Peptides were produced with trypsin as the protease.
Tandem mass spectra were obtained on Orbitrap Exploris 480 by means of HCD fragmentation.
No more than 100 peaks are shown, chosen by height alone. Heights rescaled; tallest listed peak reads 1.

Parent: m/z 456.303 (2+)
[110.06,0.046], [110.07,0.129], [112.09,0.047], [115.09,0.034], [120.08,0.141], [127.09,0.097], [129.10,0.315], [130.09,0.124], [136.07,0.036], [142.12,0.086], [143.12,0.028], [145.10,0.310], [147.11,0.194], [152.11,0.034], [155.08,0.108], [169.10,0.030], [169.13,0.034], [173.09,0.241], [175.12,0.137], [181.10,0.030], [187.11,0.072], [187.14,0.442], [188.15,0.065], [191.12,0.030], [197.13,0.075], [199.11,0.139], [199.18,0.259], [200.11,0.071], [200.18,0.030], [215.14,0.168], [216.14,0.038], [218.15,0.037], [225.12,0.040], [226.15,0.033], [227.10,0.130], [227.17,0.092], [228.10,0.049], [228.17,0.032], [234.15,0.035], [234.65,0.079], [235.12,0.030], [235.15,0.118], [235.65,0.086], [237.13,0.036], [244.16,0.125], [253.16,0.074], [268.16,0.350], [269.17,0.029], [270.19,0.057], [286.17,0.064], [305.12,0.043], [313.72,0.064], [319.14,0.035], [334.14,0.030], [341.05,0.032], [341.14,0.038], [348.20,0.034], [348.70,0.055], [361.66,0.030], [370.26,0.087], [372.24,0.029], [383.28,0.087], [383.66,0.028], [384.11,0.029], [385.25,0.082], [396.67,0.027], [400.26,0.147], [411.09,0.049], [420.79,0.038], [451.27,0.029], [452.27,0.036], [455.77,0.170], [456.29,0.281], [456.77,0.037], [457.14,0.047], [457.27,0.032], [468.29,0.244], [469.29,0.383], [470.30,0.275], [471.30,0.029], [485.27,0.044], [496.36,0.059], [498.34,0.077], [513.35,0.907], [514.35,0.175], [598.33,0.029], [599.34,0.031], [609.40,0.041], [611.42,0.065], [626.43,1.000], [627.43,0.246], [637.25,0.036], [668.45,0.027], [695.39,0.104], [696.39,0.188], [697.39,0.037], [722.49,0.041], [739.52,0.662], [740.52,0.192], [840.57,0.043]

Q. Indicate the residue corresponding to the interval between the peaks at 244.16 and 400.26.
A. The step is 156.10; arginine (R) has residue mass 156.10 and matches it.

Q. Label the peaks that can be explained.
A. 626.43 = y5 | 513.35 = y4 | 739.52 = y6 | 187.14 = TL-CO internal | 268.16 = b3-H2O | 129.10 = y1-H2O | 145.10 = a2 | 199.18 = LI-CO internal | 627.43 = y5 isotope | 173.09 = b2 | 147.11 = y1 | 740.52 = y6 isotope | 514.35 = y4 isotope | 215.14 = TL internal | 400.26 = y3 | 244.16 = y2 | 130.09 = y1-NH3 | 155.08 = b2-H2O | 227.17 = LI internal | 370.26 = y6++ | 197.13 = TL-H2O internal | 188.15 = TL-CO internal isotope | 286.17 = b3 | 313.72 = y5++ | 496.36 = LIIR internal | 270.19 = IR internal | 112.09 = imm(R-NH3) | 840.57 = y7 | 609.40 = y5-NH3 | 722.49 = y6-NH3 | 216.14 = TL internal isotope | 420.79 = y7++ | 226.15 = y2-H2O | 228.17 = LI internal isotope | 200.18 = LI-CO internal isotope | 269.17 = b3-H2O isotope | 668.45 = b6

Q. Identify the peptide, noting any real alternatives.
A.
1. ATLIIRPK (99%)

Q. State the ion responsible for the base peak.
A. The ion y5 accounts for m/z 626.43: the last 5 residues (IIRPK), charge 1+.

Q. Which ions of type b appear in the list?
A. b2, b3 and b6.

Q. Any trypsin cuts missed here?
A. It has none.

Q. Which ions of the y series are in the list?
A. y1, y2, y3, y4, y5, y6 and y7.